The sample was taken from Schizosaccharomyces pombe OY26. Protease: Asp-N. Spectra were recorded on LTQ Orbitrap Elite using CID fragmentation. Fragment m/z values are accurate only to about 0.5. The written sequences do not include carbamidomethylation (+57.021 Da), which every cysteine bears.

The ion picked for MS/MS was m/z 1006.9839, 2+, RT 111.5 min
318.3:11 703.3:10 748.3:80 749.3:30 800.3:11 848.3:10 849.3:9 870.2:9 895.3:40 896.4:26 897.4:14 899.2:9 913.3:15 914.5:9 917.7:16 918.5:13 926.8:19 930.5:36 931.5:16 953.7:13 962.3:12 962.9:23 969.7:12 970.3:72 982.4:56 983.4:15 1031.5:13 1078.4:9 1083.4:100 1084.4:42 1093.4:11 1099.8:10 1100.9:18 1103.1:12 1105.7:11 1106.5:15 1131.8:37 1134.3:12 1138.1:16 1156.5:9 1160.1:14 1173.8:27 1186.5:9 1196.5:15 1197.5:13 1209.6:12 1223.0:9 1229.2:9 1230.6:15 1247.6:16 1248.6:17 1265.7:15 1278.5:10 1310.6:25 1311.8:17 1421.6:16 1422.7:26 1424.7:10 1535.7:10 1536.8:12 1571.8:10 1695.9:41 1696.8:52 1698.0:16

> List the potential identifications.
DEVVFLNITSFRNCPMA (0.99)

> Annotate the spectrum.
703.3 b6 | 748.3 y6 | 749.3 y6 isotope | 800.3 b7-NH3 | 895.3 y7 | 896.4 y7 isotope | 930.5 b8 | 931.5 b8 isotope | 982.4 y8 | 983.4 y8 isotope | 1031.5 b9 | 1083.4 y9 | 1084.4 y9 isotope | 1196.5 y10 | 1197.5 y10 isotope | 1247.6 b11-H2O | 1248.6 b11-NH3 | 1265.7 b11 | 1310.6 y11 | 1311.8 y11 isotope | 1421.6 b12 | 1535.7 b13 | 1536.8 b13 isotope | 1695.9 b14 | 1696.8 b14 isotope

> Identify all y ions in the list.
y6, y7, y8, y9, y10 and y11.

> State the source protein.
Imidazole glycerol phosphate synthase hisHF (his4, O94303), residues 284 to 300.